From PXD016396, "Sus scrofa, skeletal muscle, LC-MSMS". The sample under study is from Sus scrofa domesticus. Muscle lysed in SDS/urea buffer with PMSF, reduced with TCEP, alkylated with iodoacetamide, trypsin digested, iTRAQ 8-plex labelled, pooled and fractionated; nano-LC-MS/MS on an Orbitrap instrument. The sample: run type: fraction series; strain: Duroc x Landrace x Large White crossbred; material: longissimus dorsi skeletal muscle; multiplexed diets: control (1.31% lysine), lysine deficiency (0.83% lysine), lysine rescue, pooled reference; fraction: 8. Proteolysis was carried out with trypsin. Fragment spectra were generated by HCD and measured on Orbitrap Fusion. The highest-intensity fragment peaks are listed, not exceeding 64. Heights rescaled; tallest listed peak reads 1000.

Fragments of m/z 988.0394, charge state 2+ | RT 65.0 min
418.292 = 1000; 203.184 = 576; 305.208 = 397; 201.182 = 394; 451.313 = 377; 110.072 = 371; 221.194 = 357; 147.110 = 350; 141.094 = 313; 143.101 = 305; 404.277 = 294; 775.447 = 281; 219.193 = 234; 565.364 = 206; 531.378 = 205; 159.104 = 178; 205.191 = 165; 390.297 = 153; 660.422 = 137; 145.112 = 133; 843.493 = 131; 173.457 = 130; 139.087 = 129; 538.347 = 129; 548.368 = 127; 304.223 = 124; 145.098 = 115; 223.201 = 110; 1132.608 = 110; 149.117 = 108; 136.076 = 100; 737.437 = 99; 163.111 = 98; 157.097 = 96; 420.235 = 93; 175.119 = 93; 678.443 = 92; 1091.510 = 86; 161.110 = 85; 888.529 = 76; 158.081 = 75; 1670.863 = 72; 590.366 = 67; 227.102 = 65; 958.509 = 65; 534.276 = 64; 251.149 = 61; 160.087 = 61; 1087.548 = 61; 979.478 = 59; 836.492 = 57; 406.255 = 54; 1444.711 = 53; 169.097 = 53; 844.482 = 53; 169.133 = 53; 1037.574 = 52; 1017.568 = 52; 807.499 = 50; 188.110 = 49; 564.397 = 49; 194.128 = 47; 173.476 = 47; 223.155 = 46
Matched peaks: [(451.313, "y1"), (538.347, "y2"), (843.493, "y5"), (958.509, "y6"), (1087.548, "y7"), (1444.711, "y10"), (418.292, "b1"), (531.378, "b2"), (660.422, "b3"), (775.447, "b4"), (888.529, "b5"), (1017.568, "b6"), (1132.608, "b7"), (390.297, "a1")]
Sequence: [iTRAQ8plex]-LIEDIEDGTFSK[iTRAQ8plex]
Match confidence: secure
PTMs: an iTRAQ 8-plex tag on the N-terminus and an iTRAQ 8-plex tag on K12 | Mass error: -6.5 ppm | Explained intensity: 29% | Cleavages seen: 9 of 11 | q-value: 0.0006 | Organism: Sus scrofa | Measured neutral mass: 1974.064 Da | Cleavage: one end was not made by the enzyme | Residues whose order the peaks leave open: G8-F10